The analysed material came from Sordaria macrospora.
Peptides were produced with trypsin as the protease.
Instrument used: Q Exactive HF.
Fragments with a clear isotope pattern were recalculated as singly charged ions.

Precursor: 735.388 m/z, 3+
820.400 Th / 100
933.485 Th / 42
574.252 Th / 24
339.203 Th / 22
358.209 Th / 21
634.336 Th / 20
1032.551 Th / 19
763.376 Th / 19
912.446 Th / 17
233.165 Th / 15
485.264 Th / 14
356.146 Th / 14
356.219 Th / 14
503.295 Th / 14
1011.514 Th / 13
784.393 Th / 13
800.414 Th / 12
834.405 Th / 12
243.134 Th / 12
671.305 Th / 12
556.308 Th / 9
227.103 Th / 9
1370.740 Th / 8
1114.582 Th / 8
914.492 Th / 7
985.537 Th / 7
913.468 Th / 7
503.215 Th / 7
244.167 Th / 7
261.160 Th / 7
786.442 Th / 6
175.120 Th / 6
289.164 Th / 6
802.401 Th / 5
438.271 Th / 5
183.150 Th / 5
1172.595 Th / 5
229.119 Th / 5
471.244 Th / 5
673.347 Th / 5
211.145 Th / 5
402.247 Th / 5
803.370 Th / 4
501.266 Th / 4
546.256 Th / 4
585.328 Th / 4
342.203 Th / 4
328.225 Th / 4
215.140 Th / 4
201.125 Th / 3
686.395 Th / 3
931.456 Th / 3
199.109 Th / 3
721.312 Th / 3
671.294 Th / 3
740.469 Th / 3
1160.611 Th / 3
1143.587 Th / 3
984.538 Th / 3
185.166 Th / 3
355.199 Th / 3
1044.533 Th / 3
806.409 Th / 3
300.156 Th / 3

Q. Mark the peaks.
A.
| m/z | ion |
|---|---|
| 175.12 | y1 +R |
| 289.16 | y2 +N |
| 402.25 | y3 +L |
| 503.30 | y4 +T |
| 634.34 | y5 +M |
| 820.40 | y7 +GE |
| 933.49 | y8 +L |
| 1032.55 | y9 +V |
| 1160.61 | y10 +Q |
| 1370.74 | y12 +PL |
| 261.16 | b2 +FL |
| 358.21 | b3 +P |
| 834.41 | b7 |
| 931.46 | b8 +P |
| 1044.53 | b9 +L |
| 1172.60 | b10 +Q |
| 803.37 | y7-NH3 |
| 1143.59 | y10-NH3 |
| 233.17 | a2 |
| 806.41 | a7 |
| 183.15 | int(LP-CO) |
| 199.11 | int(PE-CO) |
| 211.15 | int(LP) |
| 215.14 | int(TL) |
| 227.10 | int(PE) |
| 300.16 | int(LGE) |
| 339.20 | int(PLQ) |
| 356.15 | int(PEE) |
| 438.27 | int(PLQV) |
| 503.22 | int(PEEF) |
| 574.25 | int(PEEFA) |
| 671.31 | int(PEEFAP) |

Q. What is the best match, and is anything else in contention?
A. FLPEEFAPLQVLGEMTLNR
Chance of being right: 99%

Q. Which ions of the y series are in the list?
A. y1, y2, y3, y4, y5, y7, y8, y9, y10 and y12.

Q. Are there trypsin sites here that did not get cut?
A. No missed cleavages.

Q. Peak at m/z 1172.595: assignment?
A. Ion b10 is the peak at m/z 1172.595: the first 10 residues (FLPEEFAPLQ), charge 1+.